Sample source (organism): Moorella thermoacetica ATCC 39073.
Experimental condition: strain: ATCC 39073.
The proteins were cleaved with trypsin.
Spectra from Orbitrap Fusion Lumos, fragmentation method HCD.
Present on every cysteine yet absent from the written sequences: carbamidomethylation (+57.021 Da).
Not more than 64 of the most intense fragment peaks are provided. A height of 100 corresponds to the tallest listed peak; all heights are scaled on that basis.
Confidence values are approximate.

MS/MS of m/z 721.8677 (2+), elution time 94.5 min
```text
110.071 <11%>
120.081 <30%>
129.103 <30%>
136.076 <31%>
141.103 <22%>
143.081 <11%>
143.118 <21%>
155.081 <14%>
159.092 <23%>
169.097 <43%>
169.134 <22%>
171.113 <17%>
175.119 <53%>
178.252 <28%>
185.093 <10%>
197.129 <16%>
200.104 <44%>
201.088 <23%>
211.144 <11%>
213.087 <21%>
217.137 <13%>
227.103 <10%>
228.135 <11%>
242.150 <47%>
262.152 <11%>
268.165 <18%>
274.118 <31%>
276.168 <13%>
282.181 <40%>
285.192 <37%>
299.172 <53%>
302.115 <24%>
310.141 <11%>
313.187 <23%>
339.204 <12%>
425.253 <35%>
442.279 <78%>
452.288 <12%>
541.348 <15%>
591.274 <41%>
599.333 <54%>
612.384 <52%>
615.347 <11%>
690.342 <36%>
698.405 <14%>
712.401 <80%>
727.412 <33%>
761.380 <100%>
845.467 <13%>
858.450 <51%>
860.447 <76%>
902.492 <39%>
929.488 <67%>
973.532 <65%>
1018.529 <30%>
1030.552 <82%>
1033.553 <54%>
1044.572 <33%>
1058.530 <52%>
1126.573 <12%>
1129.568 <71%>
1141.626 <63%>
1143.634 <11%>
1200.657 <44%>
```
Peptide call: DWPALVAVGEETR
Estimated confidence: 0.99
Competing matches: none found
Calculated mass: 1441.7201 Da; Mass error: +0.5 ppm; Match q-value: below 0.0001; Order taken from the database: D1-W2, G9-E11
Labelled peaks: 175.119 y1, 276.168 y2, 591.274 y5, 690.342 y6, 761.380 y7, 860.447 y8, 973.532 y9, 1044.572 y10, 1141.626 y11, 302.115 b2, 274.118 a2, 228.135 internal AVG, 282.181 internal PAL, 452.288 internal PALVA, 159.092 immonium W